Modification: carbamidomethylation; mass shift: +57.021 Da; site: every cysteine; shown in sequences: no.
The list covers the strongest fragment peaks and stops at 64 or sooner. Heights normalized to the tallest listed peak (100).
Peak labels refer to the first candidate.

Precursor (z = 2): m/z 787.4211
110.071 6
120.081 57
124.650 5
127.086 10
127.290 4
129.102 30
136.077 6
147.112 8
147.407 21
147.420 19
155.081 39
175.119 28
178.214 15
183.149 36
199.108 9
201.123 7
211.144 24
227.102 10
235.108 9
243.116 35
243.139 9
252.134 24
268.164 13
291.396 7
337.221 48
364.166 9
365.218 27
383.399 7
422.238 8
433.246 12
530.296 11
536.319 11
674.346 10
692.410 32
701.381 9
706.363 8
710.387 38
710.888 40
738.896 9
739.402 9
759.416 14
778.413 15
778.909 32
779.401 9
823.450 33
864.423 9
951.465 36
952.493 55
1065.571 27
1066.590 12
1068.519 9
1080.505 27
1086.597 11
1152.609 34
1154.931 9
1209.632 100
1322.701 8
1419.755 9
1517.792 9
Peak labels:
| m/z | ion |
|---|---|
| 175.119 | y1 |
| 536.319 | y4 |
| 692.410 | y6 |
| 823.450 | y7 |
| 952.493 | y8 |
| 1065.571 | y9 |
| 1152.609 | y10 |
| 1209.632 | y11 |
| 1322.701 | y12 |
| 1419.755 | y13 |
| 710.387 | y13^2 |
| 738.896 | y14^2 |
| 155.081 | b2 |
| 252.134 | b3 |
| 365.218 | b4 |
| 422.238 | b5 |
| 701.381 | y13-H2O^2 |
| 864.423 | b9-H2O |
| 127.086 | a2 |
| 337.221 | a4 |
| 778.413 | prec-H2O^2 |
| 778.909 | prec-NH3^2 |
| 183.149 | int PL-CO |
| 201.123 | int SL |
| 211.144 | int PL |
| 268.164 | int GPL |
| 120.081 | Imm-F |
| 710.888 | y13^2 iso1 |
| 739.402 | y14^2 iso1 |
| 779.401 | prec-NH3^2 iso1 |
| 1066.590 | y9 iso1 |
Likeliest peptide: PGPLGSLEMGVLTFR - 99%
Mods: none
Calculated mass: 1572.8334 Da
Precursor error: -3.7 ppm
Matched intensity: 69%
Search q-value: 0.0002
Measured neutral mass: 1572.828 Da

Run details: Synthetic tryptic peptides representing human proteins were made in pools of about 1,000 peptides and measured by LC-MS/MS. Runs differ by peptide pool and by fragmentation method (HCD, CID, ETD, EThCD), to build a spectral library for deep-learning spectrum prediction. Sample details: run type: standard; material: synthetic tryptic peptide pool. Mass spectrometer: Orbitrap Fusion ETD. Fragmentation method: HCD. Sample: chemically synthesised peptides.